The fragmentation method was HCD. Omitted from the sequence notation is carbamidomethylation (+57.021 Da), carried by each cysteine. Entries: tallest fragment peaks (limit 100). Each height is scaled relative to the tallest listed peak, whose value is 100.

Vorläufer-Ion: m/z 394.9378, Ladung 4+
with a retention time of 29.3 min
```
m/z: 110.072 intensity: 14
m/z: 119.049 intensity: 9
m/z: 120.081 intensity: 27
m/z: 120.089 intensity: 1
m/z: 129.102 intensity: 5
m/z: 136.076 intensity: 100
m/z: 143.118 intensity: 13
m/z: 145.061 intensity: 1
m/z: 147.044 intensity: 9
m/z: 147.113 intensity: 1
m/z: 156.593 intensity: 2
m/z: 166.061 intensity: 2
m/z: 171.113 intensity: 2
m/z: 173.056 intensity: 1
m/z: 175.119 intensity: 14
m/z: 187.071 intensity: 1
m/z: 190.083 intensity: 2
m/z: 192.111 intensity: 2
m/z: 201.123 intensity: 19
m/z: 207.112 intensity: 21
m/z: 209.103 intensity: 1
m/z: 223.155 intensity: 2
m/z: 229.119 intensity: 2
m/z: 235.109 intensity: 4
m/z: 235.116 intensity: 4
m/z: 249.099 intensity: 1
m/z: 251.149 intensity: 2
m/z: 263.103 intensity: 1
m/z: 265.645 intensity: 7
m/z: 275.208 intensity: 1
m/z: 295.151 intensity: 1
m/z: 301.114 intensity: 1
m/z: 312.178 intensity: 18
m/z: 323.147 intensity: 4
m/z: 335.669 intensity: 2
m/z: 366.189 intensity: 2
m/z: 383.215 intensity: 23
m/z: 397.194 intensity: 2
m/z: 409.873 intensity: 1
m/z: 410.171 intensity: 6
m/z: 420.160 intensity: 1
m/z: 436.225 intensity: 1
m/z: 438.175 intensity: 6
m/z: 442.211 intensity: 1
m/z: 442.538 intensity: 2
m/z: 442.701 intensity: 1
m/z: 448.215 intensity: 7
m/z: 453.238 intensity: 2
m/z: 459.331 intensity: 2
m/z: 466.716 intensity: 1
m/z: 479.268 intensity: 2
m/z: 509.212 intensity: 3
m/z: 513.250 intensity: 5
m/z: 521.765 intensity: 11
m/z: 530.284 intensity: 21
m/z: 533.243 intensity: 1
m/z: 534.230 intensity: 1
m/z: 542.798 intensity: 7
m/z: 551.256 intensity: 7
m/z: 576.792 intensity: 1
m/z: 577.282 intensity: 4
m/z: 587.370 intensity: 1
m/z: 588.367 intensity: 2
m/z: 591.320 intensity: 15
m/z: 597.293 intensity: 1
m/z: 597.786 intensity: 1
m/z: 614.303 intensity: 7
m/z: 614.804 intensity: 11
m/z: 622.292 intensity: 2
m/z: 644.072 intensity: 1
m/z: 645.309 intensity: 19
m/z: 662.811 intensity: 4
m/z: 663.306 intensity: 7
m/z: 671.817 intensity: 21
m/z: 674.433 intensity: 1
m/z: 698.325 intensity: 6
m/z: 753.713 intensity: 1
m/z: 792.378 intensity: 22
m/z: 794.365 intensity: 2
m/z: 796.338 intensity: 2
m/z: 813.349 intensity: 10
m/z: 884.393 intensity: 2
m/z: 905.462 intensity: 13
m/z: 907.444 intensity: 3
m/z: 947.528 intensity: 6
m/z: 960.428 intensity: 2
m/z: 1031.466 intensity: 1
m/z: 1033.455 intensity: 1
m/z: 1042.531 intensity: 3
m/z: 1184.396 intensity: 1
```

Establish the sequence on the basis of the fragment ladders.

Precursor neutral mass is 1575.722 Da (m/z 394.9378, charge state 4+).

In the y series, reading runs from the C-terminus and begins at water plus a proton (19.018):
y1 175.119: +156.101 = R
y2 312.178: +137.059 = H
y3 383.215: +71.037 = A
y4 530.284: +147.069 = F
y5 645.309: +115.025 = D
y6 792.378: +147.069 = F
y7 905.462: +113.084 = L/I
y8 1042.531: +137.069 = H
From the final y ion to the whole peptide (MH+): 534.20 = an unassigned stretch

Sequence with mass gaps: <534.20>HLFDFAHR. Mass does not tell L from I, so L stands for either.

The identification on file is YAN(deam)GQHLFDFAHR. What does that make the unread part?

YAN(deam)GQ accounts for the 534.20 gap (calc. 534.207).
Whole peptide: calculated 1575.722 Da, measured 1575.722.

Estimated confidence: 95%
Matched peaks: 136.076 [imm. Y]; 120.081 [imm. F]; 383.215 [y3]; 792.378 [y6]; 207.112 [a2]; 530.284 [y4]; 671.817 [y11++]; 645.309 [y5]; 312.178 [y2]; 175.119 [y1]; 110.072 [imm. H]; 905.462 [y7]; 521.765 [y8++]; 448.215 [y11+++]; 265.645 [y4++]; 614.303 [y10++]; 663.306 [y11-NH3++]; 438.175 [int(N(deam)GQH)]; 410.171 [int(FDF)]; 698.325 [y12-H2O++]; 513.250 [int(HLFD)]; 235.109 [b2]; 662.811 [y11-H2O++]; 577.282 [y9-NH3++]; 323.147 [int(GQH)]; 1042.531 [y8]; 251.149 [int(HL)]; 453.238 [y7++]; 192.111 [y3++]; 156.593 [y2++]; 223.155 [int(HL-CO)]; 366.189 [y3-NH3]; 295.151 [y2-NH3]; 409.873 [y10+++]; 145.061 [int(N(deam)G-CO)]; 187.071 [int(AN(deam))]; 209.103 [int(AH)]; 576.792 [y9-H2O++]; 173.056 [int(N(deam)G)]; 263.103 [int(FD)]; 466.716 [b8++]; 301.114 [int(N(deam)GQ)]